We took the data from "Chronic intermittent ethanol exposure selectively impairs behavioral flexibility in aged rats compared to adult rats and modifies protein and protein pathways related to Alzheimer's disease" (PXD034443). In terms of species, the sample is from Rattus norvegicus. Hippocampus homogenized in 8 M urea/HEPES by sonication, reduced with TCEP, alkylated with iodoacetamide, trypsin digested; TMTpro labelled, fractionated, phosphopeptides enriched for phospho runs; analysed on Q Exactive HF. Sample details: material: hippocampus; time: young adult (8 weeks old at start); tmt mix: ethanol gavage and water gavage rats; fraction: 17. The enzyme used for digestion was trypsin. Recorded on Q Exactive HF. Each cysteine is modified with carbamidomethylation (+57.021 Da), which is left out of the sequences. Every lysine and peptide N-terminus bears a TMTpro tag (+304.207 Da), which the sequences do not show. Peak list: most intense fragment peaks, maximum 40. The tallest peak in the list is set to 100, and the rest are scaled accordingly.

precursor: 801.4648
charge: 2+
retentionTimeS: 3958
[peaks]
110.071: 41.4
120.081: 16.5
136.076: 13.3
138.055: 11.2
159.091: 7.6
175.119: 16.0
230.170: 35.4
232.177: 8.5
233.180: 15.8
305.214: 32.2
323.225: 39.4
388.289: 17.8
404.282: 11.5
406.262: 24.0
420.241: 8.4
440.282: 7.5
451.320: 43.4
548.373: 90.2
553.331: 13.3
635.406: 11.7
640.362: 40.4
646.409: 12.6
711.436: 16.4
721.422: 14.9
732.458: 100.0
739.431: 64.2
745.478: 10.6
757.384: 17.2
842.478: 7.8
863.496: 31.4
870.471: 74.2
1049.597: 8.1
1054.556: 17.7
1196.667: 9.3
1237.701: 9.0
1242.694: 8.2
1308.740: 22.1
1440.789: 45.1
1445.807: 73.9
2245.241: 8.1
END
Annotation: 732.458 (y4+), 548.373 (y2+), 870.471 (b5+), 739.431 (b4+), 451.320 (y1+), 640.362 (b3+), 305.214 (whole tag), 863.496 (y5+), 406.262 (b1+), 1054.556 (b7+), 120.081 (F immonium), 711.436 (a4+), 721.422 (b4-H2O+), 553.331 (b2+), 635.406 (y3+), 1196.667 (y8+), 1049.597 (y7+), 842.478 (a5+)
Call: TFSVMPSPK, 0.99
Theoretical neutral mass: 1600.9144 Da
Error: +0.4 ppm
Bond coverage: 8 of 8
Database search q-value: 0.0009
Order not fixed by the main ion series: none